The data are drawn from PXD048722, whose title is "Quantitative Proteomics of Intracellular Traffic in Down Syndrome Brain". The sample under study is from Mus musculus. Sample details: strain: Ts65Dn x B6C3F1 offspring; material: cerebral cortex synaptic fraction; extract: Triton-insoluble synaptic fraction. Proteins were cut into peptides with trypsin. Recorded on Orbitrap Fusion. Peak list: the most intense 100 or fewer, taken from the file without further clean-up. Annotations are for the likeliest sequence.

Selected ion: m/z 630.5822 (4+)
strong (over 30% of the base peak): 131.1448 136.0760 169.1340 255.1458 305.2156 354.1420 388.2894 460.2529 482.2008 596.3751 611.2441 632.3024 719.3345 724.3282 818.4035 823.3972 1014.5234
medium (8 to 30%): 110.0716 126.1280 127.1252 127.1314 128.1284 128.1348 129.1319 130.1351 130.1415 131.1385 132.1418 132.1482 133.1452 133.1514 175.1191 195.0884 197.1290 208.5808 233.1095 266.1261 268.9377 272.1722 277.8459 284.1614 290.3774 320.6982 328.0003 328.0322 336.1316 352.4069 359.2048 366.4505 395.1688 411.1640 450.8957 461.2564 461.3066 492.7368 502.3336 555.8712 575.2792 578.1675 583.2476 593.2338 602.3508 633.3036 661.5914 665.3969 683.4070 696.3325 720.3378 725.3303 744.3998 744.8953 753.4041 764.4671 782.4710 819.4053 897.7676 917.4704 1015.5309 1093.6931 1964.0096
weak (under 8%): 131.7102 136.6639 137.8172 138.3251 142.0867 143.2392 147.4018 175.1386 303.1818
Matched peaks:
- y1 +R, 175.1191
- y2 +P, 272.1722
- y3 +S, 359.2048
- y4 +T, 460.2529
- y5 +D, 575.2792
- y6 +G, 632.3024
- y7 +S, 719.3345
- y8 +V, 818.4035
- y9 +V, 917.4704
- y10 +P, 1014.5234
- b3 +TDH, 354.1420
- b4 +G, 411.1640
- b5 +A, 482.2008
- b6 +E, 611.2441
- b7 +I, 724.3282
- b8 +V, 823.3972
- b11++ +YK(tmtpro)S, 753.4041
- y2-NH3, 255.1458
- b3-H2O, 336.1316
- b6-H2O, 593.2338
- b11-H2O++, 744.3998
- a6, 583.2476
- a7, 696.3325
- int. PV-CO, 169.1340
- int. HG, 195.0884
- int. PV, 197.1290
- int. HGA, 266.1261
- int. SPV, 284.1614
- int. HGAE, 395.1688
- int. YK(tmtpro), 596.3751
- int. YK(tmtpro)S-H2O, 665.3969
- int. YK(tmtpro)S, 683.4070
- int. VYK(tmtpro)S, 782.4710
- imm H, 110.0716
- imm Y, 136.0760
- whole tag, 305.2156
- reporter ion, 126.1280
- reporter ion, 127.1252
- reporter ion, 127.1314
- reporter ion, 128.1284
- reporter ion, 128.1348
- reporter ion, 129.1319
- reporter ion, 130.1351
- reporter ion, 130.1415
- reporter ion, 131.1385
- reporter ion, 131.1448
- reporter ion, 132.1418
- reporter ion, 132.1482
- reporter ion, 133.1452
- reporter ion, 133.1514
- y4 M+1, 461.2564
- y6 M+1, 633.3036
- y7 M+1, 720.3378
- b7 M+1, 725.3303
- b11-H2O++ M+1, 744.8953
- y8 M+1, 819.4053
- y10 M+1, 1015.5309
Proposed sequence: TDHGAEIVYK(tmtpro)SPVVSGDTSPR
Conf.: 0.99
Formula: C103[13C]7H176N28[15N]2O37
Calculated monoisotopic mass: 2518.2988 Da
Mass error: +0.3 ppm
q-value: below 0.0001
Protein's organism: Mus musculus
Neutral mass: 2518.300 Da